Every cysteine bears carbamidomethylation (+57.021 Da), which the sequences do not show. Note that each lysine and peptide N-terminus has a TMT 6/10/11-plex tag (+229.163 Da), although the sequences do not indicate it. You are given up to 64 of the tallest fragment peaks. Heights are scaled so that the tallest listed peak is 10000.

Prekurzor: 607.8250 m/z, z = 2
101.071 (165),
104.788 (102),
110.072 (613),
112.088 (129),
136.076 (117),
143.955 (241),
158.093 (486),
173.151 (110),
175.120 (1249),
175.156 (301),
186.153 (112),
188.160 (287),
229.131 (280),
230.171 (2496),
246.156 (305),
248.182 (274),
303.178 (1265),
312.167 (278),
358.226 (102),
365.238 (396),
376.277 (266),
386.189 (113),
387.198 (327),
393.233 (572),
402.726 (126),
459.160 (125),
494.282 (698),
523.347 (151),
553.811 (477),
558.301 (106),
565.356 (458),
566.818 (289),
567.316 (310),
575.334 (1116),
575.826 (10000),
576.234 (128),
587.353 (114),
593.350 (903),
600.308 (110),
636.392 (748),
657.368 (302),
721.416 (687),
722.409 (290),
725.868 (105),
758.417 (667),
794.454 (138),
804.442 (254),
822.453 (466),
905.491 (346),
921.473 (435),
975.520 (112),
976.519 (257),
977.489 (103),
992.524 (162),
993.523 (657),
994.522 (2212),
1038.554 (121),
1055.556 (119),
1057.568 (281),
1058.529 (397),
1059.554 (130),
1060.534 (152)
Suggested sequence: YTVQTM(+15.99)AR
Probability correct: 0.99
Mods: oxidation on M6
Formula: C49[13C]4H88N13[15N]O16S
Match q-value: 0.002
Observed mass: 1213.635 Da
Residues whose order the peaks leave open: none
Peaks accounted for: 101.071 (immonium Q), 112.088 (immonium R-NH3), 136.076 (immonium Y), 158.093 (y1-NH3), 175.120 (y1), 229.131 (y2-NH3), 230.171 (cleaved tag), 246.156 (y2), 365.238 (a1), 393.233 (b1), 494.282 (b2), 558.301 (y5-CH4SO), 565.356 (a3), 575.334 (b3-H2O), 575.826 (parent-CH4SO 2+), 593.350 (b3), 657.368 (y6-CH4SO), 721.416 (b4), 758.417 (y7-CH4SO), 804.442 (b5-H2O), 822.453 (b5), 905.491 (b6-CH4SO)

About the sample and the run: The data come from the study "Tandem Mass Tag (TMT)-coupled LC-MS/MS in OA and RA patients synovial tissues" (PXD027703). The sample was obtained from Homo sapiens. Conditions of this sample: run type: fraction series; material: synovial tissue; mixed groups: rheumatoid arthritis pools and osteoarthritis pools; extract: high pH reversed-phase peptide fraction. The enzyme used for digestion was trypsin. The fragmentation method was HCD, and the measurements were made on Q Exactive.